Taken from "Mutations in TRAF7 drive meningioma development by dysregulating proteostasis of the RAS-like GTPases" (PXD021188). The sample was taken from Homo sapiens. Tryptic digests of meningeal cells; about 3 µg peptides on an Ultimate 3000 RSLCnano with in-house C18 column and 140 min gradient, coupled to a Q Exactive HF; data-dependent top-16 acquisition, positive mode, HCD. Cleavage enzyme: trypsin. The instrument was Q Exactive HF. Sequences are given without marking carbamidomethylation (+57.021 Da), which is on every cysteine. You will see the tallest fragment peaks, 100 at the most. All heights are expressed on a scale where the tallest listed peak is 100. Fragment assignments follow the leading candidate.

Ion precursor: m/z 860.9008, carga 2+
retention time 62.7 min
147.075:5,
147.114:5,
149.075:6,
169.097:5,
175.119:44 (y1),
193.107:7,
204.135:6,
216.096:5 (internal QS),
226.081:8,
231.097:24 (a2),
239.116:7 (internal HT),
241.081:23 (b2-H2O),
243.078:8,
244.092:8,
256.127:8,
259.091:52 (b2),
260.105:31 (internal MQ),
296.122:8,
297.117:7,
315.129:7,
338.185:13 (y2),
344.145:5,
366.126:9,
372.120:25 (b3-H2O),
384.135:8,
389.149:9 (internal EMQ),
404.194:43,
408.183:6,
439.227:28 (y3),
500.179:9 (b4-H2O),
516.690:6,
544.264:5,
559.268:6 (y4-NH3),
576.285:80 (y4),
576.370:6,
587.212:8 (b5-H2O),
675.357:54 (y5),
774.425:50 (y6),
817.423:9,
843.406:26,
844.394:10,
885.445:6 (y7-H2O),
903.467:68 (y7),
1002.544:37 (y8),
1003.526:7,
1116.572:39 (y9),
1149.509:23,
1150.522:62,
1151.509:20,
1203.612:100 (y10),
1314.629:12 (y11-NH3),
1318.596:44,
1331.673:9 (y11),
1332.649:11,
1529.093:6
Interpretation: EEMQSNVEVVHTYR
Estimated confidence: 99%
Alternative assignments: -
Modifications: none | Elemental formula: C72H113N21O26S | Calculated monoisotopic mass: 1719.7886 Da | Share of listed intensity explained: 65% | Backbone bonds with an ion: 12 of 13 | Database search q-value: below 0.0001 | From protein: Protein NDRG1 (NDRG1, Q92597) | Stretches of unproven order: none